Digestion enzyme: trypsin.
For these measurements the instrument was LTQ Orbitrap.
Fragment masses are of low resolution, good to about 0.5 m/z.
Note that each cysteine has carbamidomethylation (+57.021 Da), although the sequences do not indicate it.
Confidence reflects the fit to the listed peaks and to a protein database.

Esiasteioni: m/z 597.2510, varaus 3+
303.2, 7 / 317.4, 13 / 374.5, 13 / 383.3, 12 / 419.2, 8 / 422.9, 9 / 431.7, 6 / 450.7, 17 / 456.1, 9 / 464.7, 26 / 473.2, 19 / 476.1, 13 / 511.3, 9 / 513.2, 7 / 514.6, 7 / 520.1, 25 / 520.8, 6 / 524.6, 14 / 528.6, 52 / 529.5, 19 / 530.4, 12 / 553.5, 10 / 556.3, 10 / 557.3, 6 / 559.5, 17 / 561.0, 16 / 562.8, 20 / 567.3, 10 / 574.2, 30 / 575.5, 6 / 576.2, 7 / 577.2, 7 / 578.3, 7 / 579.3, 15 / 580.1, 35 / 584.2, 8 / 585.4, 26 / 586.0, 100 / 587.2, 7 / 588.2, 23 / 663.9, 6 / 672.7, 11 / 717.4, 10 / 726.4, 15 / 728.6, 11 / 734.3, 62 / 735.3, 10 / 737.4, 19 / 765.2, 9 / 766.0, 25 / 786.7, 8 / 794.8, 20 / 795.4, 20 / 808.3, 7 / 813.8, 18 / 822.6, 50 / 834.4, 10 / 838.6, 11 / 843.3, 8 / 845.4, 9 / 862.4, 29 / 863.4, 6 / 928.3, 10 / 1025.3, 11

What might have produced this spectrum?
NSHHECYQCQEGLK, 99%

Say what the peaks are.
b5++ 303.2
y3+ 317.4
b6++ 383.3
y7++ 431.7
b7++ 464.7
b4+ 476.1
y8++ 513.2
b8++ 528.6
y5-H2O+ 556.3
y13+++ 559.5
y5+ 574.2
b5-NH3+ 588.2
b10-H2O++ 663.9
b10++ 672.7
y11++ 726.4
y6+ 734.3
y6+ M+1 735.3
b11++ 737.4
b6+ 765.2
b12++ 766.0
y12++ 794.8
b13++ 822.6
y13++ 838.6
y7+ 862.4
y7+ M+1 863.4
b7+ 928.3
y8+ 1025.3

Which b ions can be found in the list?
b4, b5, b6, b7, b8, b10, b11, b12 and b13.

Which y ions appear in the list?
y3, y5, y6, y7, y8, y11, y12 and y13.

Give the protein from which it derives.
Dem protein (Os02g0178500, A3A3R8), residues 585 to 598.